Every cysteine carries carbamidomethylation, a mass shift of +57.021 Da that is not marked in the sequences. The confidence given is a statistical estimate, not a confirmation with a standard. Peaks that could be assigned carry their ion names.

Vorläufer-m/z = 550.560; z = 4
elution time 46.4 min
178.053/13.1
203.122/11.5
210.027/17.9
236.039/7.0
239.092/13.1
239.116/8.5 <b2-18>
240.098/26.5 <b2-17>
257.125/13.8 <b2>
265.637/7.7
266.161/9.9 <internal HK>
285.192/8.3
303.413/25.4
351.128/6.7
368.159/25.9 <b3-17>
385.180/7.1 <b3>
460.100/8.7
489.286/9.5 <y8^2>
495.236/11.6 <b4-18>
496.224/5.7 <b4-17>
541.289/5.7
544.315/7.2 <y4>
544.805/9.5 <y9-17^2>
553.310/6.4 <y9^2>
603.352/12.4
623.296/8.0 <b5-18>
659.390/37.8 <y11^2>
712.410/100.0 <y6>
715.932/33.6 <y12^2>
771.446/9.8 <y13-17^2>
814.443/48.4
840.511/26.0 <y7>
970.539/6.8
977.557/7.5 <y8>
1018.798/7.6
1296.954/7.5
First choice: QQQQQQILVQHKPALQQR, 99%
Mods: none
Bonds covered: 9 of 17
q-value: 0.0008
Protein match: HDAg domain-containing protein (Dvir\GJ14299, B4MBH4)
Protein positions: 1139-1156
Observed mass: 2198.211 Da
Residues the ladder does not order: L8-V9, P13-A14, L15-R18

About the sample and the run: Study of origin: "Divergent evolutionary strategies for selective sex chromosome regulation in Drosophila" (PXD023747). Origin (species): Drosophila virilis. FLAG pull-down; on-bead trypsin digestion, reduction, alkylation, desalting; Ultimate 3000 nanoLC, 15 cm ReproSil C18-AQ column, 50-min acetonitrile gradient; Q Exactive HF, data-dependent top-10 acquisition, label-free. Sample details: treatment: FLAG pull-down of MSL2vir-FLAG; extract: anti-FLAG affinity purification, on-bead tryptic digest. Proteins were cut into peptides with trypsin. The spectra come from Q Exactive HF, and fragmentation was by HCD.